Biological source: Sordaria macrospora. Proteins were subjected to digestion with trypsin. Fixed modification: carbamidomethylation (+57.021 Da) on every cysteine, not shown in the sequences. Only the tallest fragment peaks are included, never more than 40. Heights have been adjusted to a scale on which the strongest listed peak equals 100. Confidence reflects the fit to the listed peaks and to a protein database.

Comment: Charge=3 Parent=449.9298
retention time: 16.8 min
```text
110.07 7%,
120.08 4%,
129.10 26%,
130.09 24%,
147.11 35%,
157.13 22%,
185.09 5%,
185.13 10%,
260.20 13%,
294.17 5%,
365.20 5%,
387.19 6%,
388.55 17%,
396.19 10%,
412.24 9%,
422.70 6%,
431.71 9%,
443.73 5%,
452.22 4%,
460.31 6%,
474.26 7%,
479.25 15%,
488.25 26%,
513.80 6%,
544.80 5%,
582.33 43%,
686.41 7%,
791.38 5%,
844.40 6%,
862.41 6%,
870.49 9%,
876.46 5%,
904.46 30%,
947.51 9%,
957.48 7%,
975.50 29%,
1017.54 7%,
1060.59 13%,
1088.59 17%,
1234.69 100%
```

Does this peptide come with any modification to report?
No, none to report.

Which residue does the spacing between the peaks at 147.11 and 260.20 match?
Measured gap 113.09 versus residue mass 113.08: a match to leucine or isoleucine (L/I).

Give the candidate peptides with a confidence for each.
IAHRPSPESLIK
Reliability: 99%
Other possibilities: none in contention

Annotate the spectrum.
110.07 imm. H | 129.10 y1-H2O+ | 130.09 y1-NH3+ | 147.11 y1+ | 157.13 a2+ | 185.09 PS internal | 185.13 b2+ | 260.20 y2+ | 294.17 HR internal | 365.20 AHR internal | 388.55 y10+++ | 412.24 y11+++ | 460.31 y4+ | 479.25 b9-H2O++ | 488.25 b9++ | 513.80 y9++ | 544.80 b10++ | 582.33 y10++ | 686.41 y6+ | 870.49 y8+ | 947.51 a9+ | 957.48 b9-H2O+ | 975.50 b9+ | 1060.59 a10+ | 1088.59 b10+ | 1234.69 y11+